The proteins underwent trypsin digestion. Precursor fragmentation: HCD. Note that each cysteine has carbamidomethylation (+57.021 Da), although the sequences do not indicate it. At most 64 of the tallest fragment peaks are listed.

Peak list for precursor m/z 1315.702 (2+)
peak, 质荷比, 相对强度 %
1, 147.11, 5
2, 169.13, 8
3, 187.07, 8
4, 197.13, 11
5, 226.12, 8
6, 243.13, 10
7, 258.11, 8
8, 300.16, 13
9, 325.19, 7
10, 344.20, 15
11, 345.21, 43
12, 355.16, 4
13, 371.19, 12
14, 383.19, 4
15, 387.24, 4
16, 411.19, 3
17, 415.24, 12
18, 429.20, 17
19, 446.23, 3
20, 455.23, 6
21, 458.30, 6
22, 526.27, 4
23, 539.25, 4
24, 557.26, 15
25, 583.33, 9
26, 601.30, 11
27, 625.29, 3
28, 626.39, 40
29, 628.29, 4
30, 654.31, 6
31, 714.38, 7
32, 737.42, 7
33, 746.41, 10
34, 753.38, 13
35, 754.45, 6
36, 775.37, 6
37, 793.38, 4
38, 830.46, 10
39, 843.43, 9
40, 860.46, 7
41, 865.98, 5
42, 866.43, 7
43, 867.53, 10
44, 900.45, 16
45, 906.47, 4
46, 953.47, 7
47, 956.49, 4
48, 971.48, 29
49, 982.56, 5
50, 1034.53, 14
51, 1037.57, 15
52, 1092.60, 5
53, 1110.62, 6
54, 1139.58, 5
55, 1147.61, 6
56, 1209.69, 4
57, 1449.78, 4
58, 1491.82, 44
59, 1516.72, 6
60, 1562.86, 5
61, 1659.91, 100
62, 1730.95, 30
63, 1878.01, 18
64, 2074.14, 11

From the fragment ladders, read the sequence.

The 2+ precursor ion, m/z 1315.702, has neutral mass 2629.389 Da.

For the y series, read from the C-terminus and start from water plus a proton (19.018):
y1 147.11: +128.09 = K
y3 345.21: +198.10 = tentatively P + T, order unknown
y4 458.30: +113.09 = L/I
y6 626.39: +168.09 = tentatively A + P, order unknown
y7 754.45: +128.06 = Q
y8 867.53: +113.08 = L/I
y9 982.56: +115.03 = D
y10 1110.62: +128.06 = Q
y11 1209.69: +99.07 = V
y(n) 1491.82: +282.13 = a stretch that the mass alone does not identify
y(n) 1562.86: +71.04 = A
y(n) 1659.91: +97.05 = P
y(n) 1730.95: +71.04 = A
y(n) 1878.01: +147.06 = F
y(n) 2074.14: +196.13 = tentatively P + V, order unknown
Interval from the last y ion to the full peptide (MH+): 556.26 = a stretch that the mass alone does not identify

b ladder, read from the N-terminal end, beginning with a proton (1.007):
b(n) 187.07: +186.06 = tentatively W, or A + D, or E + G, order unknown
b(n) 300.16: +113.09 = L/I
b(n) 429.20: +129.04 = E
b(n) 557.26: +128.06 = Q
b(n) 654.31: +97.05 = P
b(n) 753.38: +99.07 = V
b(n) 900.45: +147.07 = F
b(n) 971.48: +71.03 = A
b(n) 1139.58: +168.10 = tentatively A + P, order unknown

Reading, N- to C-terminus: [186.06]LEQPVFAPA[282.13]VQDLQ[168.09]L[198.10]K (unresolved stretches are given as masses). Leu and Ile weigh the same, so both are written L.

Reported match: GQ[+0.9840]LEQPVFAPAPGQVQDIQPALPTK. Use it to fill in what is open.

- GQ[+0.9840]: calculated 186.064, observed 186.06
- PGQ: calculated 282.133, observed 282.13
- PA: calculated 168.090, observed 168.09
- PT: calculated 198.100, observed 198.10
Its calculated mass is 2629.375 Da, and the precursor gives 2629.389.

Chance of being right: 0.99
Annotated peaks: 147.11: y(1)+, 169.13: int. PV-CO, 187.07: b(2)+, 197.13: int. PV, 226.12: int. QP, 243.13: int. Q[+0.9840]L, 258.11: int. EQ, 300.16: b(3)+, 325.19: int. QPV, 344.20: int. PVF, 345.21: y(3)+, 355.16: int. EQP, 371.19: int. LEQ, 411.19: b(4)-H2O+, 415.24: int. PVFA, 429.20: b(4)+, 458.30: y(4)+, 539.25: b(5)-H2O+, 557.26: b(5)+, 583.33: int. PVFAPA, 626.39: y(6)+, 654.31: b(6)+, 737.42: y(7)-NH3+, 746.41: y(14)++, 753.38: b(7)+, 754.45: y(7)+, 830.46: y(16)++, 865.98: y(17)++, 867.53: y(8)+, 900.45: b(8)+, 953.47: b(9)-H2O+, 971.48: b(9)+, 982.56: y(9)+, 1037.57: y(20)++, 1092.60: y(10)-H2O+, 1110.62: y(10)+, 1139.58: b(11)+, 1209.69: y(11)+, 1491.82: y(14)+, 1562.86: y(15)+, 1659.91: y(16)+, 1730.95: y(17)+, 1878.01: y(18)+, 2074.14: y(20)+